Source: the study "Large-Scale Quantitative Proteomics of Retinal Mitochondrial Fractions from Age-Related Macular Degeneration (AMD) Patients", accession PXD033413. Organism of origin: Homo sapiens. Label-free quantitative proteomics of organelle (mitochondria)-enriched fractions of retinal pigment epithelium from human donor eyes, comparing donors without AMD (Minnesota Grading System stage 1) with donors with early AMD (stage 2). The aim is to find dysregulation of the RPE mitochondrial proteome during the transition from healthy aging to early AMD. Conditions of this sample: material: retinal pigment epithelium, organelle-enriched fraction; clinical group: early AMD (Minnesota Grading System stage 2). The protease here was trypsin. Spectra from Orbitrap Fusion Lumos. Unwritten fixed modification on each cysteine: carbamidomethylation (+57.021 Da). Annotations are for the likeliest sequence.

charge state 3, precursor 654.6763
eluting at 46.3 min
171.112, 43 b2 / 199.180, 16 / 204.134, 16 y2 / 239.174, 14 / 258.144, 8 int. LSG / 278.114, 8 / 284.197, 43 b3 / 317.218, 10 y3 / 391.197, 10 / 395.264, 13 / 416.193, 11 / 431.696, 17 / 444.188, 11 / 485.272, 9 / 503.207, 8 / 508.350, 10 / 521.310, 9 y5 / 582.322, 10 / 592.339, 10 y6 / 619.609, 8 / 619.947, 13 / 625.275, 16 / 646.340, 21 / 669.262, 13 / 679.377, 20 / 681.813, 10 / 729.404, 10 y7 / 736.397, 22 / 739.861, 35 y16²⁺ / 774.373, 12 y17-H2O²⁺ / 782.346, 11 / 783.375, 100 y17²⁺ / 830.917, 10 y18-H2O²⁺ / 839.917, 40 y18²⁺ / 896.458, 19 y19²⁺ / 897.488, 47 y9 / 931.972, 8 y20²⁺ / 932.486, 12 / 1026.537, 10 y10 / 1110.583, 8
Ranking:
* VALLSGGGSGHEPAHAGFIGK, 0.99
Modified residues: none; Elemental formula: C87H136N26O26; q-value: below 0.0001; Protein match: Triokinase/FMN cyclase (TKFC, Q3LXA3); Taxon: Homo sapiens; Observed mass: 1961.007 Da; Order not fixed by the main ion series: G6-H11, P13-A14, G17-F18, G20-K21